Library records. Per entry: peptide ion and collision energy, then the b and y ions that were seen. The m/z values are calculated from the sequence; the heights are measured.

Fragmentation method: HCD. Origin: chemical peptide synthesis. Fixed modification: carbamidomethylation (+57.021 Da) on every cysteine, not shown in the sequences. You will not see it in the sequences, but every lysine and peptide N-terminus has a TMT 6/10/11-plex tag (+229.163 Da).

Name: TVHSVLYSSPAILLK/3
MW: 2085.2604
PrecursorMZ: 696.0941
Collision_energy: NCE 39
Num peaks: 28
284.176 35 b3 2+
327.692 100 b4 2+
331.218 6 b1
376.276 69 y1
377.226 86 b5 2+
430.286 22 b2
433.768 71 b6 2+
442.313 4 y6 2+
489.360 81 y2
515.300 15 b7 2+
558.816 5 b8 2+
567.345 17 b3
602.444 72 y3
650.859 1 b10 2+
654.377 24 b4
686.377 5 b11 2+
715.528 24 y4
753.446 25 b5
786.565 12 y5
866.530 21 b6
883.618 38 y6
970.650 7 y7
1029.593 7 b7
1057.682 7 y8
1116.625 3 b8
1203.657 2 b9
1220.745 3 y9
1333.829 1 y10

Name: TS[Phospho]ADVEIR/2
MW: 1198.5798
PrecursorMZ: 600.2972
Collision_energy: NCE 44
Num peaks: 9
175.119 98 y1
288.203 100 y2
331.218 17 b1
417.246 6 y3
516.314 55 y4
631.341 3 y5
684.280 9 b4
702.378 6 y6
783.349 5 b5

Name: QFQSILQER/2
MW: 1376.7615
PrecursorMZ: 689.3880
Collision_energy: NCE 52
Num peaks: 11
175.119 69 y1
304.162 9 y2
358.229 100 b1
432.220 5 y3
505.297 50 b2
545.304 5 y4
633.356 52 b3
658.388 3 y5
720.388 30 b4
745.420 3 y6
833.472 2 b5

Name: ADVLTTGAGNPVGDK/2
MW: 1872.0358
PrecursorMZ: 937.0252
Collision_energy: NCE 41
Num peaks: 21
301.207 12 b1
376.276 46 y1
416.234 100 b2
491.303 6 y2
515.303 41 b3
548.324 23 y3
628.387 26 b4
647.393 3 y4
729.434 10 b5
744.445 26 y5
830.482 4 b6
858.488 2 y6
887.504 6 b7
915.510 4 y7
958.541 4 b8
986.547 1 y8
1015.562 4 b9
1043.568 3 y9
1129.605 6 b10
1144.616 2 y10
1245.664 2 y11

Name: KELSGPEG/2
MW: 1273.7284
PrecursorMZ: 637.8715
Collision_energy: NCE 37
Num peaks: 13
205.082 4 y2
302.135 50 y3
359.156 9 y4
446.188 7 y5
458.797 71 b4 2+
487.308 100 b5 2+
535.834 22 b6 2+
587.428 16 b1
600.355 92 b7 2+
716.471 24 b2
829.555 19 b3
916.587 20 b4
973.608 22 b5

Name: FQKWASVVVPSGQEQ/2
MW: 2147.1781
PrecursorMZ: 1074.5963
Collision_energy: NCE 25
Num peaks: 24
147.076 2 y1
276.119 2 y2
377.239 1 b1
404.178 1 y3
461.199 2 y4
505.297 1 b2
548.231 1 y5
645.284 100 y6
653.390 8 b7 2+
702.924 20 b8 2+
744.352 16 y7
752.458 47 b9 2+
800.984 1 b10 2+
843.421 2 y8
844.500 3 b11 2+
862.555 2 b3
937.040 6 b13 2+
1001.562 10 b14 2+
1048.634 2 b4
1119.672 3 b5
1206.703 2 b6
1305.772 5 b7
1404.840 10 b8
1503.909 26 b9